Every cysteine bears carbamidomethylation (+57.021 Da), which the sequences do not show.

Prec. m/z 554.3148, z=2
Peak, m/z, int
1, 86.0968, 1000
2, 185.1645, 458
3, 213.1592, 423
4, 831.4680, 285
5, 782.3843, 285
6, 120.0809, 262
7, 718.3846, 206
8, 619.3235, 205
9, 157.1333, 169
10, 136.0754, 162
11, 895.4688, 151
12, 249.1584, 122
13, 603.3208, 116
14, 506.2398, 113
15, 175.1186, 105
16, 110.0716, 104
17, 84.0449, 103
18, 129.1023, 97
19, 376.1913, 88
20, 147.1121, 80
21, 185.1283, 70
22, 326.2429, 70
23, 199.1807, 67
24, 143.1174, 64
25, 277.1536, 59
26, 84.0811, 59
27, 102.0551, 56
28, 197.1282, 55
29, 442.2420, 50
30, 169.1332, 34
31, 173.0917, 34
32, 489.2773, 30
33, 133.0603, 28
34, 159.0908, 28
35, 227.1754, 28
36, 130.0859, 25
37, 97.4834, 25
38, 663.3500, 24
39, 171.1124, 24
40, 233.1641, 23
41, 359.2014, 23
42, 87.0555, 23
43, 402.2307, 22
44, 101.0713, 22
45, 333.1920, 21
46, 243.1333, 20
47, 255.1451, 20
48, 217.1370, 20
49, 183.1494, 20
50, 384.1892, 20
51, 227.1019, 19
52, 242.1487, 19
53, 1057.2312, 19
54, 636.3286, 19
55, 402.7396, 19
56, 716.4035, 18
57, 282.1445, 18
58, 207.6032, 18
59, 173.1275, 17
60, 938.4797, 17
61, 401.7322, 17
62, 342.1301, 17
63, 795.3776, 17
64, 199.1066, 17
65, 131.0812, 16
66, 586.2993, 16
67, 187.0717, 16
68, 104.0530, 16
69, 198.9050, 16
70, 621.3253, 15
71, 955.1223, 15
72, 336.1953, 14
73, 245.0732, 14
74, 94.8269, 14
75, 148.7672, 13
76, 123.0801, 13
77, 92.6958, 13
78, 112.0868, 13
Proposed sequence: VLLYLM(ox)SPR (0.99)
Mods: oxidation on M6
Calculated mass: 1106.6158 Da
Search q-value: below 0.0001
From protein: Pumilio homolog 3 (Pum3, Q8BKS9)
Species: Mus musculus
Observed mass: 1106.615 Da
Peaks accounted for: 86.0968 -> immonium L/I; 104.0530 -> immonium M; 112.0868 -> immonium R-NH3; 136.0754 -> immonium Y; 175.1186 -> y1; 185.1645 -> a2; 199.1807 -> int(LL-CO); 213.1592 -> b2; 227.1754 -> int(LL); 249.1584 -> int(LY-CO); 255.1451 -> y2-NH3; 277.1536 -> int(LY); 326.2429 -> b3; 359.2014 -> y3; 442.2420 -> y4-CH4SO; 506.2398 -> y4; 619.3235 -> y5; 718.3846 -> y6-CH4SO; 782.3843 -> y6; 831.4680 -> y7-CH4SO; 895.4688 -> y7
Likely also present: ALEEAVATGTLNLSNR [z=3] - 185.1283 -> b2; 376.1913 -> y3; 489.2773 -> y4; 603.3208 -> y5; 716.4035 -> y6

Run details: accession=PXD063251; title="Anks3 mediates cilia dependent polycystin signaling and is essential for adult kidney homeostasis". Sample species: Mus musculus. Recorded for this sample: strain: Pkd1 flox/flox; Pax8rtTA; TetOCre; material: primary kidney cell culture; extract: anti-Anks3 immunoprecipitate, 75 kDa gel band. Proteins were proteolysed with trypsin. Acquisition was done on Q Exactive Plus.